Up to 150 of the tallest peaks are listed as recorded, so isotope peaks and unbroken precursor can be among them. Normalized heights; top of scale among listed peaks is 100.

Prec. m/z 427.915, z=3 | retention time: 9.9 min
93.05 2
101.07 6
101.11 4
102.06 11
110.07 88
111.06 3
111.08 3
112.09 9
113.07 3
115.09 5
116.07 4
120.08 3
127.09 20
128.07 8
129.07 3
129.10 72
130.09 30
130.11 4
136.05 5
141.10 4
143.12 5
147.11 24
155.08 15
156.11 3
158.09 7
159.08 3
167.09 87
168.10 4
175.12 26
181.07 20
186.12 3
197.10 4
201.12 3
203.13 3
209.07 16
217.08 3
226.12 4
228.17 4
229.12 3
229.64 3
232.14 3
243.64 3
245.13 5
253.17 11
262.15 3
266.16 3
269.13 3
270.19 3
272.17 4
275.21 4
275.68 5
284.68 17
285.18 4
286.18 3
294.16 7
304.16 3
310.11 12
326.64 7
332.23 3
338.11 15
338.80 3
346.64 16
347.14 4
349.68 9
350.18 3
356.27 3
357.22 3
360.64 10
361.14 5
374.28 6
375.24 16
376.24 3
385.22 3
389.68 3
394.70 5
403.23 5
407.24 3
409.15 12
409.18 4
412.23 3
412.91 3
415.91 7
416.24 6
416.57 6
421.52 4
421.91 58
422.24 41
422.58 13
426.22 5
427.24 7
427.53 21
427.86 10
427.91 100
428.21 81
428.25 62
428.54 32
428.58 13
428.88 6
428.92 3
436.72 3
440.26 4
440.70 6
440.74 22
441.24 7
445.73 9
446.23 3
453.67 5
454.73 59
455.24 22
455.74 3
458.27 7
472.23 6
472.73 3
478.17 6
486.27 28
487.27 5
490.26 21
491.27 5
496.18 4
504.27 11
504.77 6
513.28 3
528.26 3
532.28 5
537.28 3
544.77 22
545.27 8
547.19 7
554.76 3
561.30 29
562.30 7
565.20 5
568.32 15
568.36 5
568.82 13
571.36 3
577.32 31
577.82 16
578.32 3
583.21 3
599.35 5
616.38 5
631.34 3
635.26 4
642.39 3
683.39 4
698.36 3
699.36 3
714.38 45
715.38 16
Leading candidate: LRSEIDH[+57.0215]VKK
Match probability: 90%
Modified residues: carbamidomethylation on H7 | Molecular formula: C55H96N18O17 | Calculated mass: 1280.7201 Da | Explained intensity: 50% | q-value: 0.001 | Precursor neutral mass: 1280.723 Da
Ion assignments:
147.11  y1
275.21  y2
374.28  y3
568.36  y4
284.68  y4(2+)
683.39  y5
270.19  b2
357.22  b3
486.27  b4
243.64  b4(2+)
599.35  b5
714.38  b6
454.73  b7(2+)
504.27  b8(2+)
568.32  b9(2+)
129.10  y1-H2O
130.09  y1-NH3
356.27  y3-H2O
253.17  b2-NH3
127.09  b2-NH3(2+)
445.73  b7-H2O(2+)
458.27  a4
571.36  a5
421.91  prec-H2O(3+)
427.91  prec(3+)
409.18  DH[+57.0215]V internal
537.28  DH[+57.0215]VK internal
101.11  immonium K
102.06  immonium E
110.07  immonium H
112.09  immonium R-NH3
111.08  immonium H M+1
130.11  y1-H2O M+1
285.18  y4(2+) M+1
422.24  prec-H2O(3+) M+1
422.58  prec-H2O(3+) M+2
428.25  prec(3+) M+1
428.58  prec(3+) M+2
428.92  prec(3+) M+3
446.23  b7-H2O(2+) M+1
455.24  b7(2+) M+1
455.74  b7(2+) M+2
487.27  b4 M+1
504.77  b8(2+) M+1
568.82  b9(2+) M+1
715.38  b6 M+1

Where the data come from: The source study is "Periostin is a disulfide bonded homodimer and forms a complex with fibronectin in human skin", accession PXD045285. The sample analysed here came from Homo sapiens. Peptides were produced with trypsin as the protease. Instrument: Orbitrap Eclipse (fragmentation by HCD).